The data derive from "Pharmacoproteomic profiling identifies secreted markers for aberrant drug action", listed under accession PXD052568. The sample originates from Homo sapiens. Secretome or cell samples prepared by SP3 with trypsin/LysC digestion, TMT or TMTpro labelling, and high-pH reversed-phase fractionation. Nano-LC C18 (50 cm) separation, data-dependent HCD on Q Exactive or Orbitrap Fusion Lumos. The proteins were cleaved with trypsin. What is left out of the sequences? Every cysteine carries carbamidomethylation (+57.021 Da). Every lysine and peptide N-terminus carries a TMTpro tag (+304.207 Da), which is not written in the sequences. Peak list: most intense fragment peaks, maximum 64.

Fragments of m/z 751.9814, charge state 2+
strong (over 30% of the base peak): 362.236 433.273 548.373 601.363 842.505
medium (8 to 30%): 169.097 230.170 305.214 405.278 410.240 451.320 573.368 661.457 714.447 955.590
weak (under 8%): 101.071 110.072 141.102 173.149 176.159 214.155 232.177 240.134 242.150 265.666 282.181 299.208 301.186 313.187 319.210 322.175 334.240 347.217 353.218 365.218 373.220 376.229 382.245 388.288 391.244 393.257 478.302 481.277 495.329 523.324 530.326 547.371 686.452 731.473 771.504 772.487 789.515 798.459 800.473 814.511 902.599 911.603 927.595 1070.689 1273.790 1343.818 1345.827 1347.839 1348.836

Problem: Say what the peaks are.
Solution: 451.320 (y1 +K), 548.373 (y2 +P), 661.457 (y3 +L), 789.515 (y4 +Q), 902.599 (y5 +L), 1070.689 (y7 +PA), 362.236 (b1 +G), 433.273 (b2 +A), 530.326 (b3 +P), 601.363 (b4 +A), 714.447 (b5 +L), 842.505 (b6 +Q), 955.590 (b7 +L), 771.504 (y4-H2O), 772.487 (y4-NH3), 334.240 (a1), 405.278 (a2), 573.368 (a4), 686.452 (a5), 814.511 (a6), 927.595 (a7), 141.102 (int. AP-CO), 169.097 (int. AP), 214.155 (int. LQ-CO), 240.134 (int. APA), 242.150 (int. LQ), 282.181 (int. PAL), 313.187 (int. ALQ), 353.218 (int. APAL), 410.240 (int. PALQ), 523.324 (int. PALQL), 101.071 (imm Q), 305.214 (tag ion)

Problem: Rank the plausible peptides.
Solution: GAPALQLPK - 0.99